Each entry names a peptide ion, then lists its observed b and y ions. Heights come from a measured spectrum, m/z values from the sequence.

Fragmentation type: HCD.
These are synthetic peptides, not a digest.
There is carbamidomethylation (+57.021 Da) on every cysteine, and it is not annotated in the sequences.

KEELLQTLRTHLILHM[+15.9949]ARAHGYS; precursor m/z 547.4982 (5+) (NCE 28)
106.050	63	y1
258.145	12	b2
269.113	19	y2
387.187	14	b3
450.589	16	b11(3+)
462.243	23	y12(3+)
463.194	7	y4
488.284	35	b12(3+)
500.271	54	b4
523.235	44	y9(2+)
525.979	16	b13(3+)
541.612	9	y14(3+)
579.777	86	y10(2+)
613.356	93	b5
631.341	28	y16(3+)
636.319	70	y11(2+)
658.372	33	b16(3+)
665.023	86	y17(3+)
675.380	100	b11(2+)
692.861	14	y12(2+)
707.709	49	y18(3+)
731.922	35	b12(2+)
745.404	14	y19(3+)
822.457	12	b21(3+)

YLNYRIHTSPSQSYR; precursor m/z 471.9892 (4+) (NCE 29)
175.119	22	y1
213.111	4	y3(2+)
277.155	11	b2
338.182	18	y2
354.522	2	b8(3+)
369.182	10	y6(2+)
383.533	4	b9(3+)
391.198	3	b3
415.884	2	b10(3+)
425.214	100	y3
444.565	3	y11(3+)
444.895	4	b11(3+)
463.222	10	y8(2+)
480.756	9	b7(2+)
531.280	19	b8(2+)
536.934	5	y13(3+)
553.273	46	y4
574.629	4	y14(3+)
574.796	33	b9(2+)
640.305	12	y5
666.344	10	y11(2+)
666.838	18	b11(2+)
710.362	3	b5
730.868	2	b12(2+)
737.358	13	y6
823.446	5	b6
960.505	5	b7
1061.553	2	b8
1148.585	2	b9

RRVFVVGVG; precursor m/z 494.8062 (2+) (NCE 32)
175.108	20	y2
232.129	10	y3
280.177	14	b4(2+)
313.210	5	b2
329.711	28	b5(2+)
331.198	5	y4
379.245	30	b6(2+)
407.756	100	b7(2+)
412.278	2	b3
416.756	2	y8(2+)
457.290	43	b8(2+)
559.346	3	b4
658.415	12	b5
757.483	8	b6
814.505	29	b7
832.504	4	y8

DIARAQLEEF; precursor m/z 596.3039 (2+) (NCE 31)
166.086	76	y1
229.118	13	b2
295.129	7	y2
328.180	5	b6(2+)
384.722	6	b7(2+)
449.243	5	b8(2+)
456.257	9	b4
527.294	4	b5
655.352	42	b6
768.436	52	b7
897.479	100	b8
963.489	19	y8
1026.521	52	b9

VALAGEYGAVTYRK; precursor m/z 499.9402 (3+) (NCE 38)
147.113	5	y1
171.113	54	b2
284.166	1	y4(2+)
284.197	10	b3
303.214	6	y2
333.700	3	y5(2+)
369.219	4	y6(2+)
397.730	10	y7(2+)
466.277	14	y3
479.261	19	y8(2+)
541.298	1	b6
543.783	3	y9(2+)
567.325	55	y4
572.293	13	y10(2+)
607.812	14	y11(2+)
664.354	3	y12(2+)
666.393	52	y5
737.430	27	y6
794.452	100	y7
957.515	57	y8
1086.558	11	y9
1143.579	25	y10
1214.616	16	y11

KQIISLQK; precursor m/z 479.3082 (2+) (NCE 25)
147.113	30	y1
257.161	18	b2
275.171	11	y2
342.226	1	b6(2+)
370.245	16	b3
388.255	6	y3
406.255	12	b7(2+)
415.261	4	y7(2+)
475.287	35	y4
483.329	14	b4
570.361	11	b5
588.372	35	y5
683.445	20	b6
701.456	90	y6
811.504	26	b7
829.514	100	y7

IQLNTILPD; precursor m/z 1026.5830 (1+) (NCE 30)
231.098	38	y2
242.150	100	b2
344.182	18	y3
355.234	79	b3
469.277	19	b4
570.325	75	b5
683.409	65	b6
796.493	14	b7

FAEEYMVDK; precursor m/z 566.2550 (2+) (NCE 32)
147.113	13	y1
219.113	77	b2
262.140	47	y2
328.160	2	y5(2+)
348.155	11	b3
361.208	45	y3
477.198	8	b4
492.249	36	y4
640.261	2	b5
655.312	51	y5
784.355	42	y6
913.397	100	y7
984.434	64	y8

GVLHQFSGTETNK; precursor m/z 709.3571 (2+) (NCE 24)
147.113	13	y1
157.097	6	b2
261.156	9	y2
270.181	6	b3
362.203	21	y3
407.240	33	b4
491.246	9	y4
535.299	37	b5
574.770	100	y10(2+)
631.312	53	y11(2+)
649.315	13	y6
682.367	21	b6
736.347	21	y7
769.399	9	b7
883.416	40	y8
1011.474	57	y9
1056.511	15	b10
1148.533	19	y10
1157.559	10	b11
1271.601	10	b12

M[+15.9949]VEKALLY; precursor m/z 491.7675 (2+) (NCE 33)
182.081	100	y1
247.111	18	b2
288.147	1	b5(2+)
295.165	26	y2
344.689	3	b6(2+)
376.154	18	b3
504.249	9	b4
575.286	40	b5
688.370	59	b6
736.424	11	y6
801.454	11	b7
835.492	2	y7